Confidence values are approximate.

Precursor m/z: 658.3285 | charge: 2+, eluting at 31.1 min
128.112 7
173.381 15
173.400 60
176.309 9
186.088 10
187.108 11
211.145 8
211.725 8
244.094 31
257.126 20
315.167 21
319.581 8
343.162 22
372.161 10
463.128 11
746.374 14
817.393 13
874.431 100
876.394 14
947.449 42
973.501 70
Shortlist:
1. GADVVGADDLVER, probability 0.90
Modifications: none
Chemical formula: C54H90N16O22
Precursor mass error: +0.7 ppm
Bonds covered: 4 of 12
Protein match: Large ribosomal subunit protein uL1 (rplA, A0A0D8FYQ8)
Taxon: Ferrimicrobium acidiphilum
Precursor neutral mass: 1314.642 Da
Termini: one end was not made by the enzyme
Ions assigned: 874.43: y8, 973.50: y9, 244.09: b3, 343.16: b4, 315.17: a4, 746.37: y6

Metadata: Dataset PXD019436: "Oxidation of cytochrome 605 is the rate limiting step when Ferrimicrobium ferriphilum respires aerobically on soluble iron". Organism of origin: Ferrimicrobium acidiphilum DSM 19497. Peptides were produced with trypsin as the protease. The mass spectrometer used was Orbitrap Fusion, with HCD as the fragmentation method.